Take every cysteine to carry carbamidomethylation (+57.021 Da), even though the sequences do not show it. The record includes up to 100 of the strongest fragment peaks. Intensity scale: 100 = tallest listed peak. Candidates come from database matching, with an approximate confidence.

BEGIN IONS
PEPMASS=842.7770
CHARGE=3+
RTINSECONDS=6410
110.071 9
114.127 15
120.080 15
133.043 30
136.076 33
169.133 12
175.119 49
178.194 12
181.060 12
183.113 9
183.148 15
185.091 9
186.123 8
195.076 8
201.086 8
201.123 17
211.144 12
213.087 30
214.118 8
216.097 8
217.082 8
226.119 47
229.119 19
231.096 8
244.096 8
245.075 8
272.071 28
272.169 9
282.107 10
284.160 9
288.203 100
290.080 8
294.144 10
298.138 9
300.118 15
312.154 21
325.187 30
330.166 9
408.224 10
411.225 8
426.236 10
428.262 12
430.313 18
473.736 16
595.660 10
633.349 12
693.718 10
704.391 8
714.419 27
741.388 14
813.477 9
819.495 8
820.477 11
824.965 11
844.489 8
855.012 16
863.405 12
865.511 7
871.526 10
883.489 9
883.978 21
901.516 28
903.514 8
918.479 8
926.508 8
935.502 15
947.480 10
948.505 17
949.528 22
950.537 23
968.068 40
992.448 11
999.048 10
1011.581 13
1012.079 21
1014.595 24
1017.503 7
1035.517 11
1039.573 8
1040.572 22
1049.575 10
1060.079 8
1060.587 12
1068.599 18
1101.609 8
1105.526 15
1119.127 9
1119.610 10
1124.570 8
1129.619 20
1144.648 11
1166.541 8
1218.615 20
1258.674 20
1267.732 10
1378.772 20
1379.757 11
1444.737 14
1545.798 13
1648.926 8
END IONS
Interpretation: ETVVEVPQVTWEDIGGLEDVK[Dimethyl]R - 0.85; else another sequence or form - 0.15
PTMs: dimethylation on K21 | Molecular formula: C112H180N28O38 | Error: +3.1 ppm | Explained intensity: 19% | Observed mass: 2525.309 Da
Assigned peaks: 175.119: y1; 213.087: b2-H2O; 901.516: y8; 1014.595: y9; 312.154: b3-H2O; 1129.619: y10; 1258.674: y11; 430.313: y3; 935.502: y16++; 1444.737: y12; 1545.798: y13; 330.166: b3; 883.489: y8-H2O; 844.489: y7; 231.096: b2; 411.225: b4-H2O

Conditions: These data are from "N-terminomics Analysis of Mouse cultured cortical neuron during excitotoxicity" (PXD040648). The sample was obtained from Mus musculus. Conditions of this sample: strain: C57BL/6; material: primary cortical neurons (embryonic, 7 days in vitro); medium: neurobasal medium with B27; extract: N-terminal peptide enrichment (TAILS); fraction: fraction 2. Digestion: trypsin. Setup: LTQ Orbitrap, HCD.